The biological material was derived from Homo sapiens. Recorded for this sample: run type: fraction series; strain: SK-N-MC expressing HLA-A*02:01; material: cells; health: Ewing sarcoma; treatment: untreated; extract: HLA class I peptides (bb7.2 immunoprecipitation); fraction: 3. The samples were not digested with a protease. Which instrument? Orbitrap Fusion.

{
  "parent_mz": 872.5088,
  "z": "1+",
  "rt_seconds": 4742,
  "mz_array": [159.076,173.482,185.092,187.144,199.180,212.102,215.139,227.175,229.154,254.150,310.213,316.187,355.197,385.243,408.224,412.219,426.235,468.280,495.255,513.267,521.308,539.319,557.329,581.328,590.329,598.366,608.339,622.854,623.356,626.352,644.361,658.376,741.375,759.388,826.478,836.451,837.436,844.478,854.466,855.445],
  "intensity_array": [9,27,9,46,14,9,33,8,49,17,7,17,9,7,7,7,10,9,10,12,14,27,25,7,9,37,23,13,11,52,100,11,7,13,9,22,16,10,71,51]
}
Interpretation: TLLGTASPL, probability 90% / TILASASIP, probability 10%
Mods: none | Intensity explained: 49% | Protein: Netrin-G1 (NTNG1, Q9Y2I2) | Protein positions: 529-537 | Taxon: Homo sapiens | Measured neutral mass: 871.502 Da
Peak identities for the first candidate:
644.36: b7
626.35: b7-18
229.15: y2
187.14: a2
215.14: b2
539.32: b6-18
557.33: b6
316.19: y3
199.18: internal LL-28
658.38: y7
185.09: internal SP
159.08: internal GT
468.28: b5-18
227.18: internal LL
385.24: b4